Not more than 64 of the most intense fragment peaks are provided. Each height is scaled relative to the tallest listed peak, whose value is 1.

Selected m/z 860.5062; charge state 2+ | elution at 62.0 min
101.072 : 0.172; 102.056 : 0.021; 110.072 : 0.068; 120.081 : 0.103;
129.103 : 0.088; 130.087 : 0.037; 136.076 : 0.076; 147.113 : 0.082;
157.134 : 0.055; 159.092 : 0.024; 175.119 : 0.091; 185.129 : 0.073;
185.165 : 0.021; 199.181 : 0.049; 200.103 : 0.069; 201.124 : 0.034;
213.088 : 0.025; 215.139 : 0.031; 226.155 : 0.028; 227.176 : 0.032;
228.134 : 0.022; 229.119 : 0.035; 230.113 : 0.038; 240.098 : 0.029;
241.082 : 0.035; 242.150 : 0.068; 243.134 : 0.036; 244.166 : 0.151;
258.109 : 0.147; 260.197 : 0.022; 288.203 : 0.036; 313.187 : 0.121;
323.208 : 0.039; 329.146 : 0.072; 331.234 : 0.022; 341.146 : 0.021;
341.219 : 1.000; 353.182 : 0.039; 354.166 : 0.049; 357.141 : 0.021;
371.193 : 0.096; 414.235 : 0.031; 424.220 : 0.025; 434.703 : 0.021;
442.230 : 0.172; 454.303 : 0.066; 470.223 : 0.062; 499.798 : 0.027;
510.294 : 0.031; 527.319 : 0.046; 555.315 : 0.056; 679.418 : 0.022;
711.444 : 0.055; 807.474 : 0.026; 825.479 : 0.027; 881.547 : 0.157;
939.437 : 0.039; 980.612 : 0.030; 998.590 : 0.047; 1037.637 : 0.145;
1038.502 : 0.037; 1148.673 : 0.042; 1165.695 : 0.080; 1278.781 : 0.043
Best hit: LAQELQGVGLGSLLPPK 99%
Modified residues: none; Formula: C78H134N20O23; Monoisotopic mass: 1718.9931 Da; Intensity explained: 78%; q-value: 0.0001; Protein match: Tumor necrosis factor alpha-induced protein 2 (Tnfaip2, Q61333); Species: Mus musculus; Neutral mass: 1718.998 Da
Explained peaks:
101.072 : 0.172 <immonium Q>; 102.056 : 0.021 <immonium E>; 110.072 : 0.068 <n/a>; 120.081 : 0.103 <n/a>;
129.103 : 0.088 <y1-H2O>; 130.087 : 0.037 <y1-NH3>; 136.076 : 0.076 <n/a>; 147.113 : 0.082 <y1>;
157.134 : 0.055 <a2>; 159.092 : 0.024 <n/a>; 175.119 : 0.091 <n/a>; 185.129 : 0.073 <b2>;
185.165 : 0.021 <n/a>; 199.181 : 0.049 <int(LL-CO)>; 200.103 : 0.069 <int(AQ)>; 201.124 : 0.034 <int(SL)>;
213.088 : 0.025 <n/a>; 215.139 : 0.031 <int(EL-CO)>; 226.155 : 0.028 <y2-H2O>; 227.176 : 0.032 <int(LL)>;
228.134 : 0.022 <int(GLG)>; 229.119 : 0.035 <n/a>; 230.113 : 0.038 <int(QE-CO)>; 240.098 : 0.029 <int(QE-H2O)>;
241.082 : 0.035 <n/a>; 242.150 : 0.068 <int(LQ)>; 243.134 : 0.036 <int(EL)>; 244.166 : 0.151 <y2>;
258.109 : 0.147 <int(QE)>; 260.197 : 0.022 <n/a>; 288.203 : 0.036 <n/a>; 313.187 : 0.121 <b3>;
323.208 : 0.039 <y3-H2O>; 329.146 : 0.072 <int(AQE)>; 331.234 : 0.022 <n/a>; 341.146 : 0.021 <n/a>;
341.219 : 1.000 <y3>; 353.182 : 0.039 <int(QEL-H2O)>; 354.166 : 0.049 <n/a>; 357.141 : 0.021 <n/a>;
371.193 : 0.096 <int(QEL)>; 414.235 : 0.031 <a4>; 424.220 : 0.025 <b4-H2O>; 434.703 : 0.021 <n/a>;
442.230 : 0.172 <b4>; 454.303 : 0.066 <y4>; 470.223 : 0.062 <n/a>; 499.798 : 0.027 <n/a>;
510.294 : 0.031 <n/a>; 527.319 : 0.046 <a5>; 555.315 : 0.056 <b5>; 679.418 : 0.022 <n/a>;
711.444 : 0.055 <y7>; 807.474 : 0.026 <n/a>; 825.479 : 0.027 <n/a>; 881.547 : 0.157 <y9>;
939.437 : 0.039 <n/a>; 980.612 : 0.030 <y10>; 998.590 : 0.047 <n/a>; 1037.637 : 0.145 <y11>;
1038.502 : 0.037 <n/a>; 1148.673 : 0.042 <y12-NH3>; 1165.695 : 0.080 <y12>; 1278.781 : 0.043 <y13>

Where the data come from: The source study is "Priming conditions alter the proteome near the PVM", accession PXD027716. The sample was prepared from Mus musculus. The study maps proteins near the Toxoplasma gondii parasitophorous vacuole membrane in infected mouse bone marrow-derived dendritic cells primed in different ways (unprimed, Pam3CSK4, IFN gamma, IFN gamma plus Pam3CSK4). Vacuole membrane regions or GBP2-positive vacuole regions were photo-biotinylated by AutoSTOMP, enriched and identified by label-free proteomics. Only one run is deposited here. Experimental condition: strain: T. gondii ME49 expressing GFP and luciferase; material: bone marrow-derived dendritic cells; treatment: Toxoplasma gondii infection; time: 2 h post-infection. The sample was digested using trypsin. MS/MS on Q Exactive HF, fragmentation by HCD.